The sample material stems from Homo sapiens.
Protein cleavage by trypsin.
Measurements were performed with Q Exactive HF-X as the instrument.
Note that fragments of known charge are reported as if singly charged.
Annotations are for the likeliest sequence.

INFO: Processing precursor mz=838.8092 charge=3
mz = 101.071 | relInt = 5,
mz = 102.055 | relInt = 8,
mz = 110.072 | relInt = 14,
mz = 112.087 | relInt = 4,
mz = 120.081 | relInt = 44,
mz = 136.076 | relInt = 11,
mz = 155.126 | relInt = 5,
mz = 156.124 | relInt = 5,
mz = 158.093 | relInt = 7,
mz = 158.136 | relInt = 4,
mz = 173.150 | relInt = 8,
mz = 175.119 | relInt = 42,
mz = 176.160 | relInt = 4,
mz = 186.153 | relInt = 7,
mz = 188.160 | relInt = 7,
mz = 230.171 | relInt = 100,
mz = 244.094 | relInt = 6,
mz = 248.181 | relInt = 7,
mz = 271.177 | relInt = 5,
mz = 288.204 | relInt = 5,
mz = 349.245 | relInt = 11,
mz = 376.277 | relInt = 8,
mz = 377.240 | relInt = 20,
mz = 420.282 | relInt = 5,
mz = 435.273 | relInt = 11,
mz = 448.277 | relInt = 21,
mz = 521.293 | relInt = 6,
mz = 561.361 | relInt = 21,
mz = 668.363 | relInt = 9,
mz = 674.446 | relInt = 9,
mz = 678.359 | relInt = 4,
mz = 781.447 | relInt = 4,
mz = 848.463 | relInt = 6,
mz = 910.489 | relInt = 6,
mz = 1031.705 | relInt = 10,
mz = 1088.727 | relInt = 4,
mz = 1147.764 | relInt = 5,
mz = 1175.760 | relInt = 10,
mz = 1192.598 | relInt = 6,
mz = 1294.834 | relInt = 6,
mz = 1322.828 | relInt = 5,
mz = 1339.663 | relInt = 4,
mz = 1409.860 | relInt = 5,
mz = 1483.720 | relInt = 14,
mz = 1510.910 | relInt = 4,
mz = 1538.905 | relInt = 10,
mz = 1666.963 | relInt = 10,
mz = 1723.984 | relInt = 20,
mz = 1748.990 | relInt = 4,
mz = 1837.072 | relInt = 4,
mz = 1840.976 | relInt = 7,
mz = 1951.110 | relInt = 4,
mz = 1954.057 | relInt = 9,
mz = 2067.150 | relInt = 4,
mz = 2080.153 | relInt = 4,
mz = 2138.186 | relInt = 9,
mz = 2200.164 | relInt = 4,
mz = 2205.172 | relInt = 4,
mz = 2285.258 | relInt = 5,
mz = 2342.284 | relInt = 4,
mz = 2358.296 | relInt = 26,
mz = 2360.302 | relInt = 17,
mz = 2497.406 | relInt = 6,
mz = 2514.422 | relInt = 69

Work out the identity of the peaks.
y1 175.12
y2 288.20
y3 435.27
y5 678.36
y7 848.46
y10 1192.60
y11 1339.66
y13 1483.72
y14 1840.98
y15 1954.06
y16 2067.15
y17 2138.19
b1 377.24
b2 448.28
b3 561.36
b4 674.45
b5 1031.71
b6 1088.73
b7 1175.76
b8 1322.83
b9 1409.86
b10 1538.91
b11 1666.96
b12 1723.98
b13 1837.07
b14 1951.11
b15 2080.15
y1-NH3 158.09
y2-NH3 271.18
a1 349.25
a2 420.28
a7 1147.76
a8 1294.83
a10 1510.91
parent 2514.42
internal-NE 244.09
imm. Q 101.07
imm. E 102.06
imm. R-NH3 112.09
imm. F 120.08
intact tag 230.17

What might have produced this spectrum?
(tmt)-FALLK(tmt)GSFSEQGINEFLR
Chance of being right: 0.99

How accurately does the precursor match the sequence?
The theoretical value, m/z 838.8089, yields a relative error of +0.4 ppm.

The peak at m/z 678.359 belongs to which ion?
The ion y5 gives the peak at m/z 678.359; it corresponds to the last 5 residues (NEFLR), charge 1+.